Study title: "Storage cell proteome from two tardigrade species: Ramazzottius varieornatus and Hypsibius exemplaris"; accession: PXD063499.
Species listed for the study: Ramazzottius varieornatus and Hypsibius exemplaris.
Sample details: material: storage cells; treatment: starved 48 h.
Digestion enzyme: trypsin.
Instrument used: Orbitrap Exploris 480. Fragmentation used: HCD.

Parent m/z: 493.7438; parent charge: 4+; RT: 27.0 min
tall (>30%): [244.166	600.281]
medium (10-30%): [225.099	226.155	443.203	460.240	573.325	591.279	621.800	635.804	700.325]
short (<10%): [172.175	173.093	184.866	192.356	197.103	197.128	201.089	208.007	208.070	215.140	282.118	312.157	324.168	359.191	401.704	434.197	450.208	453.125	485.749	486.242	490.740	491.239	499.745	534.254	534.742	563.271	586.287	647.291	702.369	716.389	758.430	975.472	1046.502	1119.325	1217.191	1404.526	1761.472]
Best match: SHGVEHHTISGGAEITDPK
Certainty: 99%
Mods: none
Molecular formula: C83H130N26O30
Calculated monoisotopic mass: 1970.9446 Da
Precursor error: +0.7 ppm
Organism: Ramazzottius varieornatus
Neutral mass: 1970.946 Da
Peptide ends: one end was not made by the enzyme
Identified fragments:
173.09,int(AE-CO)
197.10,a2
197.13,int(TI-H2O)
201.09,int(AE)
215.14,int(TI)
225.10,b2
226.16,y2-H2O
244.17,y2
282.12,b3
359.19,y3
434.20,b8-H2O++
443.20,b8++
460.24,y4
490.74,b9-H2O++
491.24,b9-H2O++ 13C
499.75,b9++
534.25,b10-H2O++
573.33,y5
591.28,b12-H2O++
600.28,b12++
635.80,b13++
647.29,b6
700.33,b14++
702.37,y6